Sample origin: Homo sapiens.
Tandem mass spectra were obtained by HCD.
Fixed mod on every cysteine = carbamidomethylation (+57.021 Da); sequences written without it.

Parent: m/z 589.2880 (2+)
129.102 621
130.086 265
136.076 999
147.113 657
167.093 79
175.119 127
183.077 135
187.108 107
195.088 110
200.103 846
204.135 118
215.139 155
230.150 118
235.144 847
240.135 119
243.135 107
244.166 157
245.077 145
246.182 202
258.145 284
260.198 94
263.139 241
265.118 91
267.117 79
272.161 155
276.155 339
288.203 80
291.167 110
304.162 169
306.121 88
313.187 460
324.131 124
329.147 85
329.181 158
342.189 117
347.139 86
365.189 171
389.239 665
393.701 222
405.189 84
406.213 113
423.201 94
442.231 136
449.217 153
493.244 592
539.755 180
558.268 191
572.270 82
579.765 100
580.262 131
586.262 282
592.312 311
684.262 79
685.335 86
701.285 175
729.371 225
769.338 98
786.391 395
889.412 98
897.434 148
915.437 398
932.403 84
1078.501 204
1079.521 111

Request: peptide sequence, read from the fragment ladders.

The neutral mass is 1176.561 Da for the 2+ precursor at m/z 589.2880.

y ladder (C-terminus first), start = water + proton (19.018):
y1 147.113: +128.095 = K
y2 246.182: +99.069 = V
y3 406.213: +160.031 = C(+57.02)
y4 493.244: +87.031 = S
y5 592.312: +99.068 = V
y6 729.371: +137.059 = H
y7 786.391: +57.020 = G
y8 915.437: +129.046 = E
y9 1078.501: +163.064 = Y
From the final y ion to the whole peptide (MH+): 99.07 = V

b series, read from the N-terminus, beginning at a proton (1.007):
b2 263.139: +262.132 = a gap that may be V + Y (this step gives no order)
b 586.262: +323.123 = a gap that may be H + W (this step gives no order)
b 685.335: +99.073 = V
b 932.403: +247.068 = a gap that may be C(+57.02) + S (this step gives no order)
Gap from the last b ion to MH+ - H2O: 227.16 = a gap that may be A + R, or K + V (this step gives no order)

Peptide matched to the spectrum: VYEGHVSCVK, computed mass 1176.560 Da.

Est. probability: 99%
Annotated peaks:
m/z 136.076: imm Y
m/z 235.144: a2
m/z 147.113: y1
m/z 129.102: y1-H2O
m/z 493.244: y4
m/z 915.437: y8
m/z 786.391: y7
m/z 592.312: y5
m/z 586.262: b5
m/z 130.086: y1-NH3
m/z 263.139: b2
m/z 729.371: y6
m/z 393.701: y7++
m/z 1078.501: y9
m/z 246.182: y2
m/z 558.268: a5
m/z 539.755: y9++
m/z 365.189: y6++
m/z 449.217: y8-H2O++
m/z 897.434: y8-H2O
m/z 324.131: int. EGH
m/z 406.213: y3
m/z 195.088: int. GH
m/z 187.108: int. VS
m/z 423.201: int. EGHV
m/z 306.121: int. EGH-H2O
m/z 685.335: b6
m/z 347.139: int. VSC
m/z 932.403: b8
m/z 167.093: int. GH-CO